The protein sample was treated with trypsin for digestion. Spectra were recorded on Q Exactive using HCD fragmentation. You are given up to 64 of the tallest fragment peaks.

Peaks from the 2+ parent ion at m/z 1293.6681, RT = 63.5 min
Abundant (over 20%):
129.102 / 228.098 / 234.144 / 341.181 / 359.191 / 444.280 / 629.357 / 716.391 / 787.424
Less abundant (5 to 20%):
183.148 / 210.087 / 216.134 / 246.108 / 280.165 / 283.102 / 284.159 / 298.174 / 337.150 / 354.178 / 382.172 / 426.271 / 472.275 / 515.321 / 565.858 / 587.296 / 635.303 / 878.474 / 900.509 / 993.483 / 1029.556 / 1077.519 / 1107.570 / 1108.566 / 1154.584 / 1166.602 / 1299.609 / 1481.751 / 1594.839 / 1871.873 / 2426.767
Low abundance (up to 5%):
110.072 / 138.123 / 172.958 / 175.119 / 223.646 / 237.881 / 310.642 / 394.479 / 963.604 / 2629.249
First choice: [Carbamidomethyl]-STLIDKYDLSNLHEIASGGAPLSK
Chance of being right: 0.70
Also possible: something else (prob. 0.30)
Measured neutral mass: 2585.322 Da
Labelled peaks:
110.072 → imm(H)
129.102 → y1-18
216.134 → y2-18
228.098 → b2-18
234.144 → y2
246.108 → b2
280.165 → int(PLS-18)
298.174 → int(PLS)
341.181 → b3-18
359.191 → b3
426.271 → y4-18
444.280 → y4
472.275 → b4
515.321 → y5
587.296 → b5
629.357 → y7
716.391 → y8
787.424 → y9
878.474 → b7
900.509 → y10
993.483 → b8
1029.556 → y11
1166.602 → y12